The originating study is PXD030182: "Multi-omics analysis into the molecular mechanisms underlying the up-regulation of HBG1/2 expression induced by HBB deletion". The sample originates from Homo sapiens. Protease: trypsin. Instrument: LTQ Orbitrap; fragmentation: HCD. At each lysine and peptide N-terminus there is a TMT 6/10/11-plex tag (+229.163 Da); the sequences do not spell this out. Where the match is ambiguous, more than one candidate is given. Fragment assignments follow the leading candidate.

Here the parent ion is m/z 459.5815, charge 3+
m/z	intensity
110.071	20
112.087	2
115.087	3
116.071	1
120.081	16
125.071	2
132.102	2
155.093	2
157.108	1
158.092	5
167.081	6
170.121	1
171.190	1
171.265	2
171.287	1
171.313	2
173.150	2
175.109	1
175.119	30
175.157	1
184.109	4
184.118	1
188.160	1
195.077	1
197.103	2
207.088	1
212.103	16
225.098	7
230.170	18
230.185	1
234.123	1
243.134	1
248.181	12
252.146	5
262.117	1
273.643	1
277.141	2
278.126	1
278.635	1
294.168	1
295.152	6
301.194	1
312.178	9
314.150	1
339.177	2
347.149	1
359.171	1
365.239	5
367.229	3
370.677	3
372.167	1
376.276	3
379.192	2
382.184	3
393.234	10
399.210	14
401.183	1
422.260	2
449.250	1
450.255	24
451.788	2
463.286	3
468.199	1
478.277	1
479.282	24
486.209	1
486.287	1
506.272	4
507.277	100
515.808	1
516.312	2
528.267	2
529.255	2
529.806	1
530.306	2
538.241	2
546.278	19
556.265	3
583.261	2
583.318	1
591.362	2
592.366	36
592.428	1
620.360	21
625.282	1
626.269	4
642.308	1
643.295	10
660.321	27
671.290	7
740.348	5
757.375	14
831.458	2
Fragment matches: 507.277 -> b3, 592.366 -> a4, 175.119 -> y1, 660.321 -> y5, 479.282 -> a3, 450.255 -> b2, 620.360 -> b4, 110.071 -> H immonium, 546.278 -> y4, 230.170 -> tag ion, 120.081 -> F immonium, 212.103 -> int. PN, 399.210 -> y3, 757.375 -> y6, 393.234 -> b1, 643.295 -> y5-NH3, 312.178 -> y2, 225.098 -> int. SH, 295.152 -> y2-NH3, 158.092 -> y1-NH3, 740.348 -> y6-NH3, 365.239 -> a1, 184.109 -> int. PN-CO, 382.184 -> y3-NH3, 370.677 -> y6-NH3++, 529.255 -> y4-NH3, 112.087 -> R-NH3 immonium, 197.103 -> int. SH-CO, 528.267 -> y4-H2O, 831.458 -> b6, 583.261 -> int. PNFSH, 422.260 -> a2, 379.192 -> y6++, 234.123 -> int. NF-CO, 359.171 -> int. PNF, 372.167 -> int. FSH, 157.108 -> y1-H2O, 262.117 -> int. NF, 642.308 -> y5-H2O, 273.643 -> y4++, 294.168 -> y2-H2O, 486.209 -> int. NFSH, 207.088 -> int. SH-H2O
Assignment: YGGIPNFSHR
Posterior probability: 0.99
Other possibilities: n/a
PTMs: only the fixed ones; Elemental formula: C60[13C]4H94N17[15N]O16; Error: +2.0 ppm; Bond coverage: 9 of 9; Protein match: Trimethylguanosine synthase (TGS1, Q96RS0); Residues: 457-466